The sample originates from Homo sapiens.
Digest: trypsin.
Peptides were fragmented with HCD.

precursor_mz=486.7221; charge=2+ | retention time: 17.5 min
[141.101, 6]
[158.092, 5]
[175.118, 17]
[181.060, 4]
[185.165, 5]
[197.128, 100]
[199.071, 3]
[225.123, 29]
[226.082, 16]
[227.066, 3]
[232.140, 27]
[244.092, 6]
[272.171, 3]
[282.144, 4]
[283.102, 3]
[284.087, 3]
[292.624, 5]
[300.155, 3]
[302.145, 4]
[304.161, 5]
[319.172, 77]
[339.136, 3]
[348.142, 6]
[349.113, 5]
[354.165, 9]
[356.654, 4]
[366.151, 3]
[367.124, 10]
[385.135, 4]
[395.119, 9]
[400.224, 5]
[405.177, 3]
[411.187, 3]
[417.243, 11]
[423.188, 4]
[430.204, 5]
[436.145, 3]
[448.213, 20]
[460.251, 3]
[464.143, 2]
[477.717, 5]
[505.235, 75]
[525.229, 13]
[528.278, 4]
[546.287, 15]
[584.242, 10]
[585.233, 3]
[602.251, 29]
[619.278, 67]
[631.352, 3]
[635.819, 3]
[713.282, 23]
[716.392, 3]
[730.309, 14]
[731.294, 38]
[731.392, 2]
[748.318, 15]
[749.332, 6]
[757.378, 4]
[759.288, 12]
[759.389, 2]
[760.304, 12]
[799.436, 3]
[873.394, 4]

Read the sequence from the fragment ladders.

The 2+ precursor ion, m/z 486.7221, has neutral mass 971.430 Da.

We read the y series from the C-terminus, starting from water plus a proton (19.018):
y1 175.118: +156.100 = R
y2 232.140: +57.022 = G
y3 319.172: +87.032 = S
y4 448.213: +129.041 = E
y5 505.235: +57.022 = G
y6 619.278: +114.043 = N
y7 748.318: +129.040 = E
Taking the last y ion from MH+ leaves 224.12 = an unread stretch

Beginning at a proton (1.007), read the b ions from the N-terminus:
b? 225.123: +224.116 = an unread stretch
b? 354.165: +129.042 = E
b? 525.229: +171.064 = possibly G + N

Result: <224.116>ENGESGR, incomplete where a mass is shown.

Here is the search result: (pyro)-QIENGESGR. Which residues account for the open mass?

The gap of 224.116 is (pyro)-QI, calculated 224.116.
Calculated mass 971.431 Da; observed 971.430 Da.

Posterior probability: 99%
Interpreted peaks:
175.118: y1
232.140: y2
319.172: y3
448.213: y4
505.235: y5
619.278: y6
748.318: y7
225.123: b2
354.165: b3
525.229: b5
158.092: y1-17
302.145: y3-17
430.204: y4-18
602.251: y6-17
730.309: y7-18
731.294: y7-17
366.151: y7-17^2
197.128: a2
477.717: precursor-18^2
226.082: int EN-18
244.092: int EN